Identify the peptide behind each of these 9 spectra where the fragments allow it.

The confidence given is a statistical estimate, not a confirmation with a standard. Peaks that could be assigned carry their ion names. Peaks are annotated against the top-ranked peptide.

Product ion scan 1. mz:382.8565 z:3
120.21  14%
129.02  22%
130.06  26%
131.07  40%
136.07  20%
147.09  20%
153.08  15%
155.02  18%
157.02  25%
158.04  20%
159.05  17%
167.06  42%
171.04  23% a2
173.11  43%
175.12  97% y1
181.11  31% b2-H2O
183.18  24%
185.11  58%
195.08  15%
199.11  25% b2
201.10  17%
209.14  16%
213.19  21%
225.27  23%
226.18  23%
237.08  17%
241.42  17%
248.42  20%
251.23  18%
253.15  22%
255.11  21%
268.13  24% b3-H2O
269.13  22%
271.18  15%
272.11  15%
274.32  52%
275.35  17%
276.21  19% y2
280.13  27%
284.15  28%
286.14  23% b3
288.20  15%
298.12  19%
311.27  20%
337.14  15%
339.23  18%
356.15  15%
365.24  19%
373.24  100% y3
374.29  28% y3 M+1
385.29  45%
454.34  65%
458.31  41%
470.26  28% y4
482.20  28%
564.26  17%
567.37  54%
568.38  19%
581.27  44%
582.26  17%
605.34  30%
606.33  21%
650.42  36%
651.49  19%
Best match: TPSLPT(+79.97)PPTR
How sure: 80%
Other candidates: TPS(+79.97)LPTPPTR (15%); T(+79.97)PSLPTPPTR (5%)
The peaks do not settle the modification site.
Protein: Microtubule-associated protein tau (Mapt, P10637)

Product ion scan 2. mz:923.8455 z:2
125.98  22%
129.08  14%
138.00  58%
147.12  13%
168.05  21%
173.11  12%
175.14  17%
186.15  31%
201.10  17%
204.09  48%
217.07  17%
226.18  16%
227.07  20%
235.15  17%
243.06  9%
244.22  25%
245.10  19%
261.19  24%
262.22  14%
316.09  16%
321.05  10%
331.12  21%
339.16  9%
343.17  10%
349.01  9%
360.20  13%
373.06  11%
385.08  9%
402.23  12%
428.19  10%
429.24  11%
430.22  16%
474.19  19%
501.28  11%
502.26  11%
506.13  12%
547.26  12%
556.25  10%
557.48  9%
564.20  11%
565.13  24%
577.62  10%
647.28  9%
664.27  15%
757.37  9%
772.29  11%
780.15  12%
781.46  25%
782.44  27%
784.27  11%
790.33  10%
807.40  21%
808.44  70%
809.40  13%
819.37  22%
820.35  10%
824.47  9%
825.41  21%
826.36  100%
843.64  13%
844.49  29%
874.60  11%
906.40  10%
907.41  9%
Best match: not identified

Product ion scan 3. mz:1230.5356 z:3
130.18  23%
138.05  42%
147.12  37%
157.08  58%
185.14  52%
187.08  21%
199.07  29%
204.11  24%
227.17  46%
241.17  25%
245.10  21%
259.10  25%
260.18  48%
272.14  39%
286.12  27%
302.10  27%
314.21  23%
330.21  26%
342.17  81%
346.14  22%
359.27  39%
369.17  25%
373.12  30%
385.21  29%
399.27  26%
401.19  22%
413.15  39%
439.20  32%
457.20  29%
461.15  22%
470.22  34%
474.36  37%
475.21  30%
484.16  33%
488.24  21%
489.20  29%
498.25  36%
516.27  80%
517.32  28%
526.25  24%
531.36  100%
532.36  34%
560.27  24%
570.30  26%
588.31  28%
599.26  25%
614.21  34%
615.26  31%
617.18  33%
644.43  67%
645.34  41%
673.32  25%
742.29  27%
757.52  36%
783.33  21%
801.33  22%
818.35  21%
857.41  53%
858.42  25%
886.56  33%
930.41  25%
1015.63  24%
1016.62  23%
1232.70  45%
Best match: unidentified

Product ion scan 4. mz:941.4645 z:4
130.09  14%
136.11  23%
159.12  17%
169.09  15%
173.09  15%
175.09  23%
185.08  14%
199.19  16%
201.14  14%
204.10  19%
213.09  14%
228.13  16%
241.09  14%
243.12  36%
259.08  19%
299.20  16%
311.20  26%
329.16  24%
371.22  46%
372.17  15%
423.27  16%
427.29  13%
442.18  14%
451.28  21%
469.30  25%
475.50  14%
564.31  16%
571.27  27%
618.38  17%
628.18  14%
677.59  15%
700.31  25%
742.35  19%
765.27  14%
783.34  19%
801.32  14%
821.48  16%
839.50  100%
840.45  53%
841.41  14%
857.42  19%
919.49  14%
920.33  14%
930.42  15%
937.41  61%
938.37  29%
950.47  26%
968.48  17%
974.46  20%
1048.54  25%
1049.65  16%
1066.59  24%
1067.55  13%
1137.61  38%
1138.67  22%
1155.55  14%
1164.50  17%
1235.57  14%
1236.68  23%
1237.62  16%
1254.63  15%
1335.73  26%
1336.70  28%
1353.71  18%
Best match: unidentified

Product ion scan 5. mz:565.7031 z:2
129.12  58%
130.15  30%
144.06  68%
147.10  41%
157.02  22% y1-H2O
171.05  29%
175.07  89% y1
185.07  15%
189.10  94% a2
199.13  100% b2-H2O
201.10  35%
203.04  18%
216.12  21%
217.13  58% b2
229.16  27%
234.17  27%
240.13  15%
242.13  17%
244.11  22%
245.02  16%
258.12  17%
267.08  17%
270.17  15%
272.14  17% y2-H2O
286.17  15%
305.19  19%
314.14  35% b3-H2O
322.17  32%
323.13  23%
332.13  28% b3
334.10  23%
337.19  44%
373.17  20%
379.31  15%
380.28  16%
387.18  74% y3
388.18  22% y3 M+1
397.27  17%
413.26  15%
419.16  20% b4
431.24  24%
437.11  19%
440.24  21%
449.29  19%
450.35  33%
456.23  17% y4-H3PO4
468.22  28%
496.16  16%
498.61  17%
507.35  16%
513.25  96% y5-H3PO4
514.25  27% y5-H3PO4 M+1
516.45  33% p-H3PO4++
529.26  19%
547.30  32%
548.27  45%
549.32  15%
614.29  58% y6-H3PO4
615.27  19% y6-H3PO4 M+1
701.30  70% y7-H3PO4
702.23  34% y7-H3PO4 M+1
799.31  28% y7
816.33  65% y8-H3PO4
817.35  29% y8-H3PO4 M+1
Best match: DTDSTGS(+79.97)PDR
How sure: 98%
Mods: phosphorylation on S7 | Protein: SH3-containing GRB2-like protein 3-interacting protein 1 (Sgip1, Q8VD37) | Residues the ladder does not order: D1-T2, T5-S7, P8-D9

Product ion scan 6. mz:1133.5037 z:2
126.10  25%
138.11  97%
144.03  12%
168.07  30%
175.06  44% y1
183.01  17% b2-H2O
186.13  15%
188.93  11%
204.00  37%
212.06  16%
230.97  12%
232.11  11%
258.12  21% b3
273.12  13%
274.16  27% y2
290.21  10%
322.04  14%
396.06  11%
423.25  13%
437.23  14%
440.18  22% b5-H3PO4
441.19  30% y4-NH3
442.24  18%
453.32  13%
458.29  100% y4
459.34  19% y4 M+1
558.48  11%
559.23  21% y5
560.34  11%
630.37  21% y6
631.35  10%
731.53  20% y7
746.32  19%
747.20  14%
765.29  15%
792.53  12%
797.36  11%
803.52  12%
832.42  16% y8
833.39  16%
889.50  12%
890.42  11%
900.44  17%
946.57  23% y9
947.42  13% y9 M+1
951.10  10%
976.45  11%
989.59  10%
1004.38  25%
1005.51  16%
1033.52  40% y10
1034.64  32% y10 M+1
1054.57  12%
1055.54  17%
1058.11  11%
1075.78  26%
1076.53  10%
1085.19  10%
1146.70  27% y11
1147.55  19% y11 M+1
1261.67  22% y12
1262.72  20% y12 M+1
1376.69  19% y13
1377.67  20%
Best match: EAGLS(+79.97)QSHDDLSNTTATPSVR
How sure: 60%
Other candidates: EAGLSQS(+79.97)HDDLSNTTATPSVR (35%)
The peaks do not settle the modification site.
Protein: Phospholipid transfer protein C2CD2L (C2cd2l, Q80X80)

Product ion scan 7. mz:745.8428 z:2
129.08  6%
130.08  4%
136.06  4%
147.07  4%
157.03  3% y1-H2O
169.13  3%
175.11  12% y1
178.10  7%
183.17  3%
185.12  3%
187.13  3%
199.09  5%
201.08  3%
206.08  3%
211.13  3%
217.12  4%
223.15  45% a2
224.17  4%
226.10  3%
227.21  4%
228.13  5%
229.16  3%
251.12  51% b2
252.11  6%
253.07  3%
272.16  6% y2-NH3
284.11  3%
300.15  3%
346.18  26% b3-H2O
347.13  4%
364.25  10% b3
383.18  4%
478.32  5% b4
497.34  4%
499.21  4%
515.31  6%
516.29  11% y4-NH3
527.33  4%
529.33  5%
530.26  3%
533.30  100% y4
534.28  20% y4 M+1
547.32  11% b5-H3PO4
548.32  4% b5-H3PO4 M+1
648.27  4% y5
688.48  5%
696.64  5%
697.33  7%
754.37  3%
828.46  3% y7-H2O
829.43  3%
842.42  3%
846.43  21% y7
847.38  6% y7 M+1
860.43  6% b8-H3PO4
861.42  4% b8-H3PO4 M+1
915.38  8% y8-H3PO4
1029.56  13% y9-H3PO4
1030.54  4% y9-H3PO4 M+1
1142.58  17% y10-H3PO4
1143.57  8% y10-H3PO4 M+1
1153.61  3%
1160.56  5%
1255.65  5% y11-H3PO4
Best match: HLLNS(+79.97)PTDPFNR
How sure: 98%
Mods: phosphorylation on S5 | Protein: Ubiquitin conjugation factor E4 B (Ube4b, Q9ES00) | Residues the ladder does not order: H1-L2, P6-T7, P9-N11

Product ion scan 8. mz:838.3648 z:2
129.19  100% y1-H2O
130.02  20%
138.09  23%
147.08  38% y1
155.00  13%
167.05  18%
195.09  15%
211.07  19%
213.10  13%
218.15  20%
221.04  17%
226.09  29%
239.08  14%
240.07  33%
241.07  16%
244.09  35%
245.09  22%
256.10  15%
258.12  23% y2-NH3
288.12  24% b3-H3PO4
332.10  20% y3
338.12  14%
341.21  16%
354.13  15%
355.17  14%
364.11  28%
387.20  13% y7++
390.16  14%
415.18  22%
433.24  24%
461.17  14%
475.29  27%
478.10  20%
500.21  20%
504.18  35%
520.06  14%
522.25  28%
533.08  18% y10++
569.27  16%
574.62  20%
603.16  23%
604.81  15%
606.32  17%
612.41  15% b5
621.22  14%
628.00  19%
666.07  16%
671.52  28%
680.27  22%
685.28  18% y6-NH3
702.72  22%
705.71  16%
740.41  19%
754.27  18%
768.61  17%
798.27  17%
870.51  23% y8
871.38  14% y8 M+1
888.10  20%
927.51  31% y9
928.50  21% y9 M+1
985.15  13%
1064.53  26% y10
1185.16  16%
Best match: AFS(+79.97)PEHGPAQQNGQK
How sure: 99%
Mods: phosphorylation on S3 | Protein: Protein shisa-9 (Shisa9, Q9CZN4) | Residues the ladder does not order: A1-E5, A9-N12, G13-Q14

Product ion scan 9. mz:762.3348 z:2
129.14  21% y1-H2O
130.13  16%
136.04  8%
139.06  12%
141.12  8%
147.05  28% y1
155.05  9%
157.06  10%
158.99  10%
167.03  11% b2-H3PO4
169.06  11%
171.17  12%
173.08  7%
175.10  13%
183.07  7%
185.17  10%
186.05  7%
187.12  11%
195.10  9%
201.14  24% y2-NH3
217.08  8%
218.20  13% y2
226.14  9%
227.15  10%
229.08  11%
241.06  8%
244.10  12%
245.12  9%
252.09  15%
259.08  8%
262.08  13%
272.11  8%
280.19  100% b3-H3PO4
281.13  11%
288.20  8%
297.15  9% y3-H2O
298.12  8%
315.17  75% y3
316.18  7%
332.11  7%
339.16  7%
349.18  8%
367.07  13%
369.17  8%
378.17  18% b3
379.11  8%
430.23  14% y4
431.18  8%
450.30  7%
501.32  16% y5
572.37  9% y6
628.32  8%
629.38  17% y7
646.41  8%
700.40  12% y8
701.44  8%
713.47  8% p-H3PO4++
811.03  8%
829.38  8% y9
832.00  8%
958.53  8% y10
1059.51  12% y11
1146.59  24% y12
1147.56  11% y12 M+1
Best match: S(+79.97)PLSTEEAGAADPAK
How sure: 98%
Mods: phosphorylation on S1 | Protein: Signal peptide peptidase-like 2B (Sppl2b, Q3TD49) | Residues the ladder does not order: S1-L3

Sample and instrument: In terms of species, the sample is from Mus musculus. Mass spectrometer: Orbitrap Fusion Lumos. Expect fragment mass errors of up to 0.5 m/z.